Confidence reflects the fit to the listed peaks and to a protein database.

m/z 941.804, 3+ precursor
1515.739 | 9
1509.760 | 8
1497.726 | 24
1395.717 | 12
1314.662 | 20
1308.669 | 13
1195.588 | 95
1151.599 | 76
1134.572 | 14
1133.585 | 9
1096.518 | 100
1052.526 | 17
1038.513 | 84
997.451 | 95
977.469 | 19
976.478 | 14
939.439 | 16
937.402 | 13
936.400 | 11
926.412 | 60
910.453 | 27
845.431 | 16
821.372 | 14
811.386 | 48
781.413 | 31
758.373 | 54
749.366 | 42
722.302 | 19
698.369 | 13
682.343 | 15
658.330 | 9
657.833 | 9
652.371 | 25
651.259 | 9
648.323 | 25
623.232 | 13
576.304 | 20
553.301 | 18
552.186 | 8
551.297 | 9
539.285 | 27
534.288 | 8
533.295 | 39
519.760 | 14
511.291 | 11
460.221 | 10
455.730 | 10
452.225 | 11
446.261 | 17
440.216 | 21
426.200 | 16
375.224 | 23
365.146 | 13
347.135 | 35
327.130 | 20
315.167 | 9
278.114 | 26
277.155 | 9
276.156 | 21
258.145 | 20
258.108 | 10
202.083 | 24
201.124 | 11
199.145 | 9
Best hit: VPNDILEEQLYNSIVVADYDSAVEK
Conf.: 95%
PTMs: none
Formula: C125H195N29O45
Bond coverage: 20 of 24
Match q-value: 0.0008
Stretches of unproven order: V1-D4, E24-K25
Fragment matches:
y2	276.156
y3	375.224
y4	446.261
y5	533.295
y6	648.323
y7	811.386
y8	926.412
y9	997.451
y10	1096.518
y11	1195.588
y12	1308.669
y13	1395.717
y14	1509.760
b4	426.200
b5	539.285
b6	652.371
b7	781.413
b8	910.453
b9	1038.513
b10	1151.599
b11	1314.662
b13	1515.739
y2-H2O	258.145
b10-H2O	1133.585
b10-NH3	1134.572
b13-H2O	1497.726
a5	511.291
internal VV	199.145
internal SI	201.124
internal NS	202.083
internal EQ	258.108
internal LY	277.155
internal YN	278.114
internal NSI	315.167
internal PND	327.130
internal YNS-H2O	347.135
internal YNS	365.146
internal PNDI	440.216
internal PNDIL	553.301
internal PNDILE	682.343

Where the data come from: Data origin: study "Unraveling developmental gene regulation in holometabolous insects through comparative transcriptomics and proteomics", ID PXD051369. The sample was obtained from Bombyx mori. Conditions of this sample: material: whole animal; time: egg, freshly laid (white); stage: egg. Proteolysis: trypsin. Fragment spectra were generated by HCD and measured on Orbitrap Exploris 480.